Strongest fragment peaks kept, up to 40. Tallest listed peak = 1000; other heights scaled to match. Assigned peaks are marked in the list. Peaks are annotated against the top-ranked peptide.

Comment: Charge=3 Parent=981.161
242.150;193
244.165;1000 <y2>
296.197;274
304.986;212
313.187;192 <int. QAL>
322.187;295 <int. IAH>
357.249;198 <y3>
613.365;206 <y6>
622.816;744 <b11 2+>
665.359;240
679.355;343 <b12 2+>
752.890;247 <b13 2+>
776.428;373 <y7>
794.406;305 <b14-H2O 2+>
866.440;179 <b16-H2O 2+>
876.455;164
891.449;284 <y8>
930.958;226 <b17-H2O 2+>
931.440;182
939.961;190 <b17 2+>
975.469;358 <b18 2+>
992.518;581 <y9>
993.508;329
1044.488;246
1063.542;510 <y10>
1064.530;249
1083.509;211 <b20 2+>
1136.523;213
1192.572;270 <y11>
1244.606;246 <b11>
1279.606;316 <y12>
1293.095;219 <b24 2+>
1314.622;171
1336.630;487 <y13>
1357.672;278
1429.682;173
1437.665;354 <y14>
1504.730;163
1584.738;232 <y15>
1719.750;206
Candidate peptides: {"LSVEEIIAHHDIFTGSEATDYGQALPK": "99%"}
Modifications: none
Molecular formula: C131H201N33O44
Calculated mass: 2940.4505 Da
Intensity explained: 72%
Bond coverage: 13 of 26
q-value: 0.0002
Precursor neutral mass: 2940.461 Da
Order not fixed by the main ion series: L1-D11, G22-A24, P26-K27

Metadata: Peptides were generated by digestion with trypsin. Instrument = Q Exactive HF-X; fragmentation = HCD.